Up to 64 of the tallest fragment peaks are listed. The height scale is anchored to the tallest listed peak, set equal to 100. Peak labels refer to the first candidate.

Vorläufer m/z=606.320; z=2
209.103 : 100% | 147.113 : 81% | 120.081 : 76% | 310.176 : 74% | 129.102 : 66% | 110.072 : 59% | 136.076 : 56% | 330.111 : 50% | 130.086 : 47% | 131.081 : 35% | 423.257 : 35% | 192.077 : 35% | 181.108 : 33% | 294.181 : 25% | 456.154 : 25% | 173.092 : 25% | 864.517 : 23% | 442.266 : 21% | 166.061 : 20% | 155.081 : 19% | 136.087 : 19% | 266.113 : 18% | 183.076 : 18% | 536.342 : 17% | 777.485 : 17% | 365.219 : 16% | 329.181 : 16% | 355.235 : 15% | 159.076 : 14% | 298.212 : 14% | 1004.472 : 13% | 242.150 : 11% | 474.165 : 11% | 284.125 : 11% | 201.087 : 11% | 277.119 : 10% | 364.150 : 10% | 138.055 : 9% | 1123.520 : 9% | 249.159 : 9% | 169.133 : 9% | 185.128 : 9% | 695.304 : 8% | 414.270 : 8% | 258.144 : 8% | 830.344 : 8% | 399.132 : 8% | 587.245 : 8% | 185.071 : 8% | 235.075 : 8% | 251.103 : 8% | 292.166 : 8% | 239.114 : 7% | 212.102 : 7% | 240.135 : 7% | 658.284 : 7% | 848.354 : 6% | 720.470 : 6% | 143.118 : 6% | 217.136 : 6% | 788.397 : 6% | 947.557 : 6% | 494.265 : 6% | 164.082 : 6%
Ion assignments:
147.113  y1 +K
310.176  y2 +Y
423.257  y3 +I
536.342  y4 +L
720.470  y6 +LA
777.485  y7 +G
864.517  y8 +S
201.087  b2 +EA
129.102  y1-H2O
130.086  y1-NH3
292.166  y2-H2O
947.557  y9-CH4SO
183.076  b2-H2O
284.125  b3-CH4SO
330.111  b3-H2O
474.165  b5-H2O
587.245  b6-H2O
658.284  b7-H2O
173.092  a2
240.135  internal SGL-H2O
242.150  internal GLA
258.144  internal SGL
298.212  internal LAL
329.181  internal SGLA
355.235  internal GLAL
136.076  imm Y
Top hit: EAM(+15.99)SGLALIYK
Reliability: 0.99
Runners-up: none close
Share of listed intensity explained: 48%
Bond coverage: 8 of 10
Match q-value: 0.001
Neutral mass: 1210.625 Da
Residues the ladder does not order: E1-A2, L6-A7

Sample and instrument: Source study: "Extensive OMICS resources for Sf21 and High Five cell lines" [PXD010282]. The study's record names Spodoptera frugiperda and Trichoplusia ni. The sample: strain: Sf21; material: cells; extract: tryptic peptides, high pH reversed-phase prefractionated; method: MaxQuant Andromeda peak list, HCD FTMS. enzyme=trypsin. Processing: isotope clusters collapsed and converted to charge 1; other peaks left as measured.